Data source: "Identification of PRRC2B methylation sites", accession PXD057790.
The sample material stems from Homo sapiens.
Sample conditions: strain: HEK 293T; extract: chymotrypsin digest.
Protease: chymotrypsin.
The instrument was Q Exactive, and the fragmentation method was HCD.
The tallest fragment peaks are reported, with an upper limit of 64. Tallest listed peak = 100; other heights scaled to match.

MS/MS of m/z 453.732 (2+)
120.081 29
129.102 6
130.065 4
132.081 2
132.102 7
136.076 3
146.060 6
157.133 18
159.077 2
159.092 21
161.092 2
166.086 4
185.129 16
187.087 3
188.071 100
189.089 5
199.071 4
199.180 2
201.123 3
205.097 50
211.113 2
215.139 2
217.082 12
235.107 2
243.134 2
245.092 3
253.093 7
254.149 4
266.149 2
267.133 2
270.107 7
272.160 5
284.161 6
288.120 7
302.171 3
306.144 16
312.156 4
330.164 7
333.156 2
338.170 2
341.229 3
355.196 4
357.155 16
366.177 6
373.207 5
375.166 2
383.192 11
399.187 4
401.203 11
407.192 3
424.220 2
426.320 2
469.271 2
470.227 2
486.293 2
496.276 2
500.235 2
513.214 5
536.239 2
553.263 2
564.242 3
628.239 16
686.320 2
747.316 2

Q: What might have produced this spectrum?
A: LASEISTW [0.99]

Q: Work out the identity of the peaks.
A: 205.10 y1+, 306.14 y2+, 185.13 b2+, 272.16 b3+, 401.20 b4+, 187.09 y1-H2O+, 375.17 y3-H2O+, 254.15 b3-H2O+, 383.19 b4-H2O+, 496.28 b5-H2O+, 157.13 a2+, 373.21 a4+, 270.11 int ASE-H2O, 284.16 int IST-H2O, 288.12 int ASE, 302.17 int IST, 312.16 int SEI-H2O, 330.16 int SEI, 159.09 immonium W

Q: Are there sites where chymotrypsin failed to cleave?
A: The count is 1, after L1.

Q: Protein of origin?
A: Interleukin enhancer-binding factor 2 (ILF2, Q12905), residues 339 to 346.